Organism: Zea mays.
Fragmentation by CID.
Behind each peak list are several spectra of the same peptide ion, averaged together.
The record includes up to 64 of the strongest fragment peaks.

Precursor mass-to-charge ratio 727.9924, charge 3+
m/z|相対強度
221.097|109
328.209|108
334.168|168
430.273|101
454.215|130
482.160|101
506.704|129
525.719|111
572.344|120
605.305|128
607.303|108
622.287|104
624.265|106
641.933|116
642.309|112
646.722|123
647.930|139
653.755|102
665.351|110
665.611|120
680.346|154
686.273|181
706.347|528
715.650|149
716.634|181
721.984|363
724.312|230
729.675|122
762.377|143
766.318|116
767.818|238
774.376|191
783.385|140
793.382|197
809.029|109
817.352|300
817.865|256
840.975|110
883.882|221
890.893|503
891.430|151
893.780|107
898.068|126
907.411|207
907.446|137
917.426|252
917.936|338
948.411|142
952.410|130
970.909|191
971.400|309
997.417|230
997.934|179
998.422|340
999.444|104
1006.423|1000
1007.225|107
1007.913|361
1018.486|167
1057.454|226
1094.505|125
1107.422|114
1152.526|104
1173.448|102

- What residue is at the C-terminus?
  Arginine, symbol R.

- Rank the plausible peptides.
  AVAC[Carbamidomethyl]FVSHC[Carbamidomethyl]GWNSTMEGLR [very high, 99%]

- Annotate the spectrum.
  605.305 [y5+]; 706.347 [y6+]; 793.382 [y7+]; 907.411 [y8+]; 454.215 [y8++]; 724.312 [y12++]; 767.818 [y13++]; 817.352 [y14++]; 890.893 [y15++]; 970.909 [y16++]; 1006.423 [y17++]; 997.417 [y17-H2O++]; 686.273 [b12-H2O++]; 721.984 [prec-H2O+++]; 817.865 [y14++ isotope]; 971.400 [y16++ isotope]; 997.934 [y17-H2O++ isotope]; 998.422 [y17-H2O++ 2nd isotope]